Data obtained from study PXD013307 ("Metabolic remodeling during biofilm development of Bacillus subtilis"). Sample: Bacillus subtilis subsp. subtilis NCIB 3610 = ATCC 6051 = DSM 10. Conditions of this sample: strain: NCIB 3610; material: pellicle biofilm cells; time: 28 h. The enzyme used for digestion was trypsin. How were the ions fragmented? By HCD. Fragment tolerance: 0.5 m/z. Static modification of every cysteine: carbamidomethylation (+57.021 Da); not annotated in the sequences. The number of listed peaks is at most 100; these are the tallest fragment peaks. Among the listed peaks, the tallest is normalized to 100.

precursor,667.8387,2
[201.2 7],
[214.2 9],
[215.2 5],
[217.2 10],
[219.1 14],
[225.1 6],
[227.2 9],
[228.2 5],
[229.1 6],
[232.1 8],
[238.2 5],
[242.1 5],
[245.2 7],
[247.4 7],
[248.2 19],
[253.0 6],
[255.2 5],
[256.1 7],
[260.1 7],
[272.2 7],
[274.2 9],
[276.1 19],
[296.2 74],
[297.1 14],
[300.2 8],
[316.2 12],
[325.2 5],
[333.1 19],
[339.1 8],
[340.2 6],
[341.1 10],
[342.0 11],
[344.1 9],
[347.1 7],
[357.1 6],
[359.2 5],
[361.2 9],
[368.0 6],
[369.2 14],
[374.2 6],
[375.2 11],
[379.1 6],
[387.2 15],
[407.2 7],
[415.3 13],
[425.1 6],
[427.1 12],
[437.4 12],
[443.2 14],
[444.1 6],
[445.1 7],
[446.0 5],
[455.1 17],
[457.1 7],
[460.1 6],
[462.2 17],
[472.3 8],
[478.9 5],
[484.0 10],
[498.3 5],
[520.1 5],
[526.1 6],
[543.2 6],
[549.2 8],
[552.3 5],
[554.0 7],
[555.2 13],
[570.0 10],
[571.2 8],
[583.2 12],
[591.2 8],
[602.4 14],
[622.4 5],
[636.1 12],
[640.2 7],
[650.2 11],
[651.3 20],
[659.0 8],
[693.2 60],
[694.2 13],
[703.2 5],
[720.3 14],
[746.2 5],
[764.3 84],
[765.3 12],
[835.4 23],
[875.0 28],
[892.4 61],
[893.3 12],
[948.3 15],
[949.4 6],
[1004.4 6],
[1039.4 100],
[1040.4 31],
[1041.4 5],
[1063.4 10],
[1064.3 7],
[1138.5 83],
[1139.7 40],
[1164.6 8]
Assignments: [(232.1, "y2"), (333.1, "y3"), (462.2, "y4"), (549.2, "y5"), (636.1, "y6"), (693.2, "y7"), (347.1, "y7^2"), (764.3, "y8"), (892.4, "y9"), (1039.4, "y10"), (1138.5, "y11"), (570.0, "y11^2"), (296.2, "b3"), (443.2, "b4"), (445.1, "y4-NH3"), (746.2, "y8-H2O"), (415.3, "a4"), (543.2, "a5"), (694.2, "y7 isotope"), (765.3, "y8 isotope"), (893.3, "y9 isotope"), (1040.4, "y10 isotope"), (1139.7, "y11 isotope")]
Peptide call: PVVFQAGSSETGR
Probability: 99%
Modifications: none; Calculated mass: 1333.6626 Da; Precursor mass error: +0.2 ppm; Cleavages seen: 10 of 12; Protein's organism: Bacillus subtilis; Measured neutral mass: 1333.663 Da